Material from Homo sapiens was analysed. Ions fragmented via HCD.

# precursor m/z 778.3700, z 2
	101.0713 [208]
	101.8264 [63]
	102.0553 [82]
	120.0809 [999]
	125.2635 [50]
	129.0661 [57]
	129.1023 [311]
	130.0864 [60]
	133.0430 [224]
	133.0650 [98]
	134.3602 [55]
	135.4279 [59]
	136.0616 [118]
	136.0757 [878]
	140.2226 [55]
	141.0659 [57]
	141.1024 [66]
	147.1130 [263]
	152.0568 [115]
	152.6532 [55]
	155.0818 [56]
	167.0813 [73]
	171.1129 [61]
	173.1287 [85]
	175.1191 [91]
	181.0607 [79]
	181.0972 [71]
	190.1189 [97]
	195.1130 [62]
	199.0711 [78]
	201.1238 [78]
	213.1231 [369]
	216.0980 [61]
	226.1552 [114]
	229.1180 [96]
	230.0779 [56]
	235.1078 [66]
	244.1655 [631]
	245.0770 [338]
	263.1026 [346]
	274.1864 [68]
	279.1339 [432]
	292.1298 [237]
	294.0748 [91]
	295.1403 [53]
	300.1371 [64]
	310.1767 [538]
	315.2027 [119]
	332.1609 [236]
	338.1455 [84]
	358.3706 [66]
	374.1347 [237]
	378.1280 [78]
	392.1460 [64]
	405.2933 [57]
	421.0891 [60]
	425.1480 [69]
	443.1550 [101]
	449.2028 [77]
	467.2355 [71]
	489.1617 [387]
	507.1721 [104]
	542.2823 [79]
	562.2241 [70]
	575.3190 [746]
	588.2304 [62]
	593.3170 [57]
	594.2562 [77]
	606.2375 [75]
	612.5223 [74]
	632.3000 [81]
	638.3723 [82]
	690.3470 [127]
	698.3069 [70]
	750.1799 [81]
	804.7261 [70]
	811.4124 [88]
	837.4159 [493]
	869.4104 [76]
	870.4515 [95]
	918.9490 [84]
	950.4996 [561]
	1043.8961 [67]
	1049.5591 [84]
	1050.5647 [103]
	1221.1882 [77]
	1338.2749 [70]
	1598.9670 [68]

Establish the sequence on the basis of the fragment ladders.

The neutral mass calculated from the precursor m/z 778.3700 and charge 2+ is 1554.725 Da.

y series, read from the C-terminus, starting from water plus a proton (19.018):
y1 147.1130: +128.0952 = K
y2 244.1655: +97.0525 = P
y3 315.2027: +71.0372 = A
y5 575.3190: +260.1163 = a gap that fits L/I + M(+15.99), or P + Y (order open)
y6 690.3470: +115.0280 = D
y7 837.4159: +147.0689 = F
y8 950.4996: +113.0837 = L/I
y9 1049.5591: +99.0595 = V
Last y ion to MH+: 506.17 = an unassigned stretch

b ions: N-terminus first, starting mass one proton (1.007):
b2 245.0770: +244.0697 = a gap that fits D + E, or M(+15.99) + P (order open)
b3 392.1460: +147.0690 = F
b4 507.1721: +115.0261 = D
b5 606.2375: +99.0654 = V

So far the sequence reads [244.0697]FDVLFD[260.1163]APK, with masses in place of the unread parts. Mass does not tell L from I, so L stands for either.

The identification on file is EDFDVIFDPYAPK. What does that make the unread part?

244.0697 = ED (calculated 244.070)
260.1163 = PY (calculated 260.116)
The whole peptide comes to 1554.724 Da, against 1554.725 measured.

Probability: 0.99
Assigned peaks:
102.0553,a1
120.0809,immonium F
129.1023,y1-H2O
130.0864,y1-NH3
136.0757,immonium Y
147.1130,y1
226.1552,y2-H2O
235.1078,internal-YA
244.1655,y2
245.0770,b2
263.1026,internal-DF
315.2027,y3
332.1609,internal-PYA
374.1347,b3-H2O
378.1280,internal-DFD
392.1460,b3
467.2355,y8-NH3 2+
489.1617,b4-H2O
507.1721,b4
575.3190,y5
588.2304,b5-H2O
606.2375,b5
690.3470,y6
837.4159,y7
950.4996,y8
1049.5591,y9
1050.5647,y9 isotope